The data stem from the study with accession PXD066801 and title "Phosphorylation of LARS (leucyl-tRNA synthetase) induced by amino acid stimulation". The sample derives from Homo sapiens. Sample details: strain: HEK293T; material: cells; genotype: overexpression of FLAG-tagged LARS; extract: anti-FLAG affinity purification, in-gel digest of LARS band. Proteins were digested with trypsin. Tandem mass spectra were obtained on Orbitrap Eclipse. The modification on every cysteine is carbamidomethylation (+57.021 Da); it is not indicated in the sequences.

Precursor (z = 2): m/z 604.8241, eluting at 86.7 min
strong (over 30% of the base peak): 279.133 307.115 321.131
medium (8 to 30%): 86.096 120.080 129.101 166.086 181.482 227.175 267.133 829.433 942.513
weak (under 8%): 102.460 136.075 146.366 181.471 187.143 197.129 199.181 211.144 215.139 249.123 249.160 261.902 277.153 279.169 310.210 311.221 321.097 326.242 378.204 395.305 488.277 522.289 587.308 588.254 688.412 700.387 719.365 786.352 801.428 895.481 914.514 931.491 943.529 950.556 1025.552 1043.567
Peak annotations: 166.086 y1+ +F; 267.133 y2+ +T; 587.308 b5+; 700.387 b6+ +I; 829.433 b7+ +E; 942.513 b8+ +I; 1043.567 b9+ +T; 522.289 b9++; 249.123 y2-H2O+; 1025.552 b9-H2O+; 86.096 Imm-L/I; 120.080 Imm-F
Putative peptide: IKSEEIEITF, confident, 99%
Mods: none | Formula: C55H89N11O19 | Precursor error: +0.0 ppm | Bonds covered: 5 of 9 | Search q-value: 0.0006 | Source protein: Protein FAM50A (FAM50A, Q14320) | Taxon: Homo sapiens | Measured neutral mass: 1207.634 Da | Peptide ends: one end was not made by the enzyme | Residues the ladder does not order: I1-E5